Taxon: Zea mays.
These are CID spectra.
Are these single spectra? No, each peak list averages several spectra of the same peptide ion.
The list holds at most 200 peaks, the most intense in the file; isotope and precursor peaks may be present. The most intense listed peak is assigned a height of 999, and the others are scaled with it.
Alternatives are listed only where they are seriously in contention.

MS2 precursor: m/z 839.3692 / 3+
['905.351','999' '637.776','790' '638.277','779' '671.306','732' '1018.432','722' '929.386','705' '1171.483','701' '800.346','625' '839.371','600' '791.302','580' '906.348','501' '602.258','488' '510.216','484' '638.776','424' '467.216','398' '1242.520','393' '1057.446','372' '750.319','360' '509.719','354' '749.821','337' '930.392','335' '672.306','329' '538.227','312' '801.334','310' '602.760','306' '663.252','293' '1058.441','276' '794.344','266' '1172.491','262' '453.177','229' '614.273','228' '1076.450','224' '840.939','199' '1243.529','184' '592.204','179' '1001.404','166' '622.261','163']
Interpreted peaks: 467.216 is y3 +YER | 671.306 is y5 +GF | 800.346 is y6 +E | 929.386 is y7 +E | 1057.446 is y8 +Q | 1171.483 is y9 +N | 1242.520 is y10 +A | 749.821 is y13(2+) +GQA | 592.204 is b5 | 663.252 is b6 +A | 791.302 is b7 +Q | 905.351 is b8 +N | 1018.432 is b9 +I | 1001.404 is b9-17 | 672.306 is y5 isotope | 750.319 is y13(2+) isotope | 906.348 is b8 isotope | 930.392 is y7 isotope | 1058.441 is y8 isotope | 1172.491 is y9 isotope | 1243.529 is y10 isotope
Matches: {"M(+15.99)AVNC(+57.02)AQNIGQAANQEEGFYER": "firm"}
Modified residues: oxidation on M1 and carbamidomethylation on C5; Elemental formula: C103H158N32O38S2; Monoisotopic mass: 2515.0856 Da; Bonds covered: 12 of 21